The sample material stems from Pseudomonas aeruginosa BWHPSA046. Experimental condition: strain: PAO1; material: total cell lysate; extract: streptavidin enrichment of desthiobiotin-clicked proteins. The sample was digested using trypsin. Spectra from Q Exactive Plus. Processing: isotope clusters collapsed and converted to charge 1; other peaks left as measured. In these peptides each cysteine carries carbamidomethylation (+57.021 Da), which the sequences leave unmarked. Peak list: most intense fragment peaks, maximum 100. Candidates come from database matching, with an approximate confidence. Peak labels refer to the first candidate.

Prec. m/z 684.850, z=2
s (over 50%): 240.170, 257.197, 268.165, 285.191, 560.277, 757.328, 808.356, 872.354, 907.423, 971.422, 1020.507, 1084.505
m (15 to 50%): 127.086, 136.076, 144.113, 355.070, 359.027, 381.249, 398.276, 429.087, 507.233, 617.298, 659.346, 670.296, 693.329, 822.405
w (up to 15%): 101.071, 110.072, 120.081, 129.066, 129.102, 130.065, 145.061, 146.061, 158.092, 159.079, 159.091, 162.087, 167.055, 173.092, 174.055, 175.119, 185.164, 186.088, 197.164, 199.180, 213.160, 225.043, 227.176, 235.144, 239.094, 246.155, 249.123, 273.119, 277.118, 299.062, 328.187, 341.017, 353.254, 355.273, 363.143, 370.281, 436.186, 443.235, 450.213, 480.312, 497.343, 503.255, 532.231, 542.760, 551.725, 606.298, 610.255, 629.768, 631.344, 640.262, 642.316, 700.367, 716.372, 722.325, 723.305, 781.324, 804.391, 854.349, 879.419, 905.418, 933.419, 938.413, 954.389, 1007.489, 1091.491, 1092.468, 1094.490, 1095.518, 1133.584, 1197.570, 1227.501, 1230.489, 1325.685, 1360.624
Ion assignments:
m/z 971.42: y9
m/z 1084.51: y10
m/z 872.35: y8
m/z 1020.51: y10-CH4SO
m/z 257.20: a2
m/z 268.17: b2-NH3
m/z 907.42: y9-CH4SO
m/z 808.36: y8-CH4SO
m/z 285.19: b2
m/z 757.33: y7
m/z 144.11: a1
m/z 136.08: immonium Y
m/z 381.25: b3-NH3
m/z 398.28: b3
m/z 693.33: y7-CH4SO
m/z 507.23: y5
m/z 670.30: y6
m/z 246.16: y2
m/z 175.12: y1
m/z 185.16: int. IV-CO
m/z 606.30: y6-CH4SO
m/z 370.28: a3
m/z 213.16: int. IV
m/z 443.24: y5-CH4SO
m/z 227.18: int. II
m/z 158.09: y1-NH3
m/z 328.19: int. IVD
m/z 1133.58: y11-CH4SO
m/z 450.21: y4
m/z 542.76: y10++
m/z 199.18: int. II-CO
m/z 480.31: b4-NH3
m/z 497.34: b4
m/z 854.35: y8-H2O
m/z 954.39: y9-NH3
Suggested sequence: K(+43.01)IIVDSYGGM(+15.99)AR 85%
Molecular formula: C58H97N17O19S
Calculated monoisotopic mass: 1367.6867 Da
Bond coverage: 9 of 11
Observed mass: 1367.685 Da